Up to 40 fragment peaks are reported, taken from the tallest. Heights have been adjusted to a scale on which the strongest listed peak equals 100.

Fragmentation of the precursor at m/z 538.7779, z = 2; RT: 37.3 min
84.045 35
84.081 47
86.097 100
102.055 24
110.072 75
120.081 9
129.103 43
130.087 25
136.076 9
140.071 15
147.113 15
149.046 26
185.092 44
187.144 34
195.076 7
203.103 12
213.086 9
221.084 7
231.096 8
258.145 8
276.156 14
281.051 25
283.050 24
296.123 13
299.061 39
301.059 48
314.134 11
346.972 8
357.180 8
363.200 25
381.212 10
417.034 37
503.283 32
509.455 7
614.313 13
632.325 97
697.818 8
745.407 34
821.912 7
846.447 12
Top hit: ETTIENLEK 99%
PTMs: none
Molecular formula: C45H77N11O19
Error: +1.4 ppm
Intensity explained: 53%
From protein: Sensor histidine kinase ArsS (arsS, O24972)
Location: 74-82
Species: Helicobacter pylori
Fragment matches:
84.05,imm E-H2O
84.08,imm K-NH3
86.10,imm L/I
102.06,a1
129.10,y1-H2O
130.09,y1-NH3
147.11,y1
203.10,a2
213.09,b2-H2O
231.10,b2
258.15,y2-H2O
276.16,y2
314.13,b3-H2O
357.18,int(IEN)
503.28,y4
614.31,y5-H2O
632.33,y5
745.41,y6
846.45,y7

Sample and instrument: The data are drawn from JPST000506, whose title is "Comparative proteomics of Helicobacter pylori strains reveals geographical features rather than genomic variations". The sample: organism: Helicobacter pylori. Digestion protease: trypsin.